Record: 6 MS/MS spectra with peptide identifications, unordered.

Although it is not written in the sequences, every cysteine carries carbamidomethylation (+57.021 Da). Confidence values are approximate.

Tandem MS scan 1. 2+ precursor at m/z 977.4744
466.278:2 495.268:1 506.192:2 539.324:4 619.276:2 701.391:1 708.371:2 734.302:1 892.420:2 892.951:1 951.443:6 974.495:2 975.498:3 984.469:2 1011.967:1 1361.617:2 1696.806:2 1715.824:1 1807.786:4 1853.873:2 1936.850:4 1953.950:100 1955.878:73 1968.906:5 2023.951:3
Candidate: VASVHVDCSSASSQPLGPR, highly likely, 90%
Peak identities:
539.32 → y5
708.37 → b7
892.42 → y17(2+)
1361.62 → y13
1696.81 → y16
1953.95 → p

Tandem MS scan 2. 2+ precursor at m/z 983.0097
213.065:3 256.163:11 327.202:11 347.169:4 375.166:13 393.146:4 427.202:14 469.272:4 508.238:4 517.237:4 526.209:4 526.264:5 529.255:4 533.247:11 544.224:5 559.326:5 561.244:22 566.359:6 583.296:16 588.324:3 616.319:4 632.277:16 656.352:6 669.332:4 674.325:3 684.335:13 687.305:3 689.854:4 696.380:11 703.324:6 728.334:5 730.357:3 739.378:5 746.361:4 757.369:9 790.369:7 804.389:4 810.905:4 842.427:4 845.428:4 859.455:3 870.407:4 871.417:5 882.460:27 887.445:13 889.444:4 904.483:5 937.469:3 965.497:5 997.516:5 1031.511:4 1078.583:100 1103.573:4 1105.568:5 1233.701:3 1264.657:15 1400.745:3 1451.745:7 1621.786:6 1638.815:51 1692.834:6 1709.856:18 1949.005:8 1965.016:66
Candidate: AALAPYNWPVWLGVHDR, almost certain, 99%
Peak identities:
256.16 → b3
327.20 → b4
375.17 → int PYN
427.20 → y3
561.24 → int PYNW
583.30 → y5
684.34 → b7-NH3
689.85 → y11(2+)
696.38 → y6
757.37 → int PYNWPV
810.91 → y13-H2O(2+)
870.41 → b8-NH3
882.46 → y7
887.45 → b8
1078.58 → y9
1264.66 → y10
1621.79 → y13-NH3
1638.82 → y13
1692.83 → y14-NH3
1709.86 → y14
1965.02 → p

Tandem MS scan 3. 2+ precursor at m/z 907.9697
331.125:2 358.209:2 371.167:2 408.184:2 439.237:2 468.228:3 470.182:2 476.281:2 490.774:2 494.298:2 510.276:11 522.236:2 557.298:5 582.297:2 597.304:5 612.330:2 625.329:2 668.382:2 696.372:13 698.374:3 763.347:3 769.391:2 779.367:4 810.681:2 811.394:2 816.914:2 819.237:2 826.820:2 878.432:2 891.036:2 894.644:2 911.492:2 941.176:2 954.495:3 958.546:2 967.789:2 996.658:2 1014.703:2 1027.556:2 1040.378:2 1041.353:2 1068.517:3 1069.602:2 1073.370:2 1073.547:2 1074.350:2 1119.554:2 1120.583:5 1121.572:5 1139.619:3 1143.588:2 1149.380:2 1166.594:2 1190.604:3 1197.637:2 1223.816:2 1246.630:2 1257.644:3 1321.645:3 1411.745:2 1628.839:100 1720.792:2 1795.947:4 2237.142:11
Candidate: VSPPLMAPPCIWTFAK, highly likely, 90%
Peak identities:
439.24 → int PPLM
468.23 → int PPCI
476.28 → b5-H2O
494.30 → b5
510.28 → int PPLMA
625.33 → b6
668.38 → a7
696.37 → b7
1119.55 → y9
1190.60 → y10
1321.65 → y11
1628.84 → y14

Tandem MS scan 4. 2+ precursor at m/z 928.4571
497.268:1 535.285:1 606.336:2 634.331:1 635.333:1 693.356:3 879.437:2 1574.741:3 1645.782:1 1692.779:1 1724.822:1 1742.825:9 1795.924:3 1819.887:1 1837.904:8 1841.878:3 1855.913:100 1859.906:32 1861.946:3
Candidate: IPASQHTQNWSATWTK, highly likely, 90%
Peak identities:
497.27 → b5
535.29 → y4
606.34 → y5
634.33 → b6
693.36 → y6
879.44 → y7
1574.74 → y13
1645.78 → y14
1692.78 → b15-NH3
1724.82 → y15-H2O
1742.83 → y15
1855.91 → p

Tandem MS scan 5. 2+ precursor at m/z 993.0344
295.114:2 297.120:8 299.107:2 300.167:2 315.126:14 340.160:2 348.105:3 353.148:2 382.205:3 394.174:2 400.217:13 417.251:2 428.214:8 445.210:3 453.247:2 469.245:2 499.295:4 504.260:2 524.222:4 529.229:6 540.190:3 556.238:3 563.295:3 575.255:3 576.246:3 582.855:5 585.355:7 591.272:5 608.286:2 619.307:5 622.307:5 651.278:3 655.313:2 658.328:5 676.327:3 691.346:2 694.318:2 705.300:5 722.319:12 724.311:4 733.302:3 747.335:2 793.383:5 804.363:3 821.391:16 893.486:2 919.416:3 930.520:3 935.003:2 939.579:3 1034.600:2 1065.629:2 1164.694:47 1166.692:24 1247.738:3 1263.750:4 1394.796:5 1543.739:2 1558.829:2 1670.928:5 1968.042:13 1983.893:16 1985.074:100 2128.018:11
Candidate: EANIYMVPQNIKPALQR, highly likely, 90%
Peak identities:
297.12 → b3-H2O
315.13 → b3
340.16 → int PQN
400.22 → a4
428.21 → b4
453.25 → int PQNI
582.86 → y10(2+)
591.27 → b5
705.30 → b6-NH3
722.32 → b6
804.36 → b7-NH3
821.39 → b7
939.58 → y8
1164.69 → y10
1263.75 → y11
1394.80 → y12
1670.93 → y14
1985.07 → p

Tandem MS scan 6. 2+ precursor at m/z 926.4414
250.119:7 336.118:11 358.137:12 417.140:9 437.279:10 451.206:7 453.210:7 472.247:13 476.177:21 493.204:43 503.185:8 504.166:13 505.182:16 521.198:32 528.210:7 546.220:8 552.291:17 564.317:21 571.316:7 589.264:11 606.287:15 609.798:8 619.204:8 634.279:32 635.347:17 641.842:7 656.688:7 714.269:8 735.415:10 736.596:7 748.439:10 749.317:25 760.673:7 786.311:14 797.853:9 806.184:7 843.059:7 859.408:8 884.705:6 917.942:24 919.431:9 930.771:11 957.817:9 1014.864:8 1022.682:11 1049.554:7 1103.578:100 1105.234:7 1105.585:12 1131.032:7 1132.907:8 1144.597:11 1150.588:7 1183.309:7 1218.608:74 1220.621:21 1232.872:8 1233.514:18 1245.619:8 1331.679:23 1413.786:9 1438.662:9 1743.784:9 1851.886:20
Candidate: NADGYIDPEELAEIFR, highly likely, 90%
Peak identities:
336.12 → int DGY
358.14 → b4
493.20 → a5
503.19 → b5-H2O
504.17 → b5-NH3
521.20 → b5
552.29 → y9(2+)
564.32 → y4
606.29 → a6
609.80 → y10(2+)
634.28 → b6
635.35 → y5
748.44 → y6
749.32 → b7
917.94 → p-NH3(2+)
1103.58 → y9
1218.61 → y10
1331.68 → y11
1851.89 → p

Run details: Material from Homo sapiens was analysed. The study examines how metabolic syndrome relates to restenosis after stenting in peripheral arterial disease, profiling the proteome and lysine 2-hydroxyisobutyrylation (Khib) in human femoral artery tissue. Whole-proteome and Khib-modified peptide analyses were performed on restenotic vessels from patients with and without metabolic syndrome. For digestion, trypsin was used. Tandem mass spectra were obtained on timsTOF Pro. Charge deconvolution was applied to those fragments whose charge was readable.